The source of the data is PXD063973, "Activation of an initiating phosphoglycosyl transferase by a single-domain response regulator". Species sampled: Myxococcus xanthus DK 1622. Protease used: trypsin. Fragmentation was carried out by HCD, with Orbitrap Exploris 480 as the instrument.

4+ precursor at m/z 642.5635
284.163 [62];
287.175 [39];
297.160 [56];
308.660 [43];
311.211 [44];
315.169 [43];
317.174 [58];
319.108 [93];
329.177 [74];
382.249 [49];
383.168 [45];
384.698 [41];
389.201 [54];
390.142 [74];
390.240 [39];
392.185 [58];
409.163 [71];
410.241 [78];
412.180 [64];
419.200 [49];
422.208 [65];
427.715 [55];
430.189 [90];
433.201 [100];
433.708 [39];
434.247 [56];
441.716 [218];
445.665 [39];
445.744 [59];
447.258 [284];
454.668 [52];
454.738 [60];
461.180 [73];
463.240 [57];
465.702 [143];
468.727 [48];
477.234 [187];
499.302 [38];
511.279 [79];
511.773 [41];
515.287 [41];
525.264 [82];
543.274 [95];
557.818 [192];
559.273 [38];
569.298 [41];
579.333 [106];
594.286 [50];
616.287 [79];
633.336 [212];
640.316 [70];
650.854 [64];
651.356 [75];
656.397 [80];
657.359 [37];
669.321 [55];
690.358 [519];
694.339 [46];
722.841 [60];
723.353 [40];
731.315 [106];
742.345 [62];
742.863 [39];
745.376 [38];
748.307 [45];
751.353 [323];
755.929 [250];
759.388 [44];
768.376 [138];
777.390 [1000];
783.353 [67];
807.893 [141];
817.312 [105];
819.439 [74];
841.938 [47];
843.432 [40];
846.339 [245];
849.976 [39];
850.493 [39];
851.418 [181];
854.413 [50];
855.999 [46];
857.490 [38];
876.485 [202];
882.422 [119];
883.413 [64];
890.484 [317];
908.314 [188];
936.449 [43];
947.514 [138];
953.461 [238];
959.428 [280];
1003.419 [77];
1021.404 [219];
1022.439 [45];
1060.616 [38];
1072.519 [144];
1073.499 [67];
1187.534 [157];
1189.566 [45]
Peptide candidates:
- VAFHNAQNALGGSLDIIDDGHGMSK (very high)
PTMs: none
Elemental formula: C109H171N33O37S
Theoretical neutral mass: 2566.2234 Da
Error: +0.6 ppm
Share of listed intensity explained: 29%
Bonds covered: 15 of 24
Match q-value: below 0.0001
From protein: histidine kinase (MXAN_3606, Q1D6C9)
Location: 69-93
Species: Myxococcus xanthus
Measured neutral mass: 2566.225 Da
Order taken from the database: V1-A6, S13-L14, G22-K25
Ions assigned: 315.169 int. LGGS | 384.698 b7(2+) | 422.208 y4 | 433.201 b8-NH3(2+) | 441.716 b8(2+) | 468.727 b9-NH3(2+) | 477.234 b9(2+) | 525.264 b10-NH3(2+) | 559.273 y5 | 616.287 y6 | 640.316 b6 | 694.339 y13(2+) | 722.841 y14(2+) | 731.315 y7 | 742.345 y15-H2O(2+) | 751.353 y15(2+) | 768.376 b7 | 807.893 y16(2+) | 846.339 y8 | 882.422 b8 | 953.461 b9 | 959.428 y9 | 1072.519 y10 | 1187.534 y11